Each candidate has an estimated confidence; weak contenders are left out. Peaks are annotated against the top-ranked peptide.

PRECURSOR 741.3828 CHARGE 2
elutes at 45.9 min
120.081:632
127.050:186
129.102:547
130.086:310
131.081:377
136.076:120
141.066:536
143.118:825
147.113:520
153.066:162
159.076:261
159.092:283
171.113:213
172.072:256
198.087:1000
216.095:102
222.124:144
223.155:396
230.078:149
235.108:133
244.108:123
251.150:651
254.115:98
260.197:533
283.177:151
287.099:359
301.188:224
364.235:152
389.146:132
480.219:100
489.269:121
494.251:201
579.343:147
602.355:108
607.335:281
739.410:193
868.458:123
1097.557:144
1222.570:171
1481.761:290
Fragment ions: {"129.102": "y1-H2O", "130.086": "y1-NH3", "147.113": "y1", "254.115": "b3-H2O", "260.197": "y2", "480.219": "internal-HLND", "489.269": "y4", "602.355": "y5", "739.410": "y6", "868.458": "y7", "1097.557": "y9", "1222.570": "b11", "1481.761": "p"}
Top hit: PSSITQEHLNDLK, very strong
Mods: none | Molecular formula: C63H104N18O23 | Theoretical neutral mass: 1480.7522 Da | Error: -0.8 ppm | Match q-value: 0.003 | Neutral mass: 1480.751 Da | Specificity: one end was not made by the enzyme | Stretches of unproven order: P1-I4, T5-Q6, N10-D11

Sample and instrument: Cleavage enzyme: trypsin. MS/MS on Q Exactive HF, fragmentation by HCD.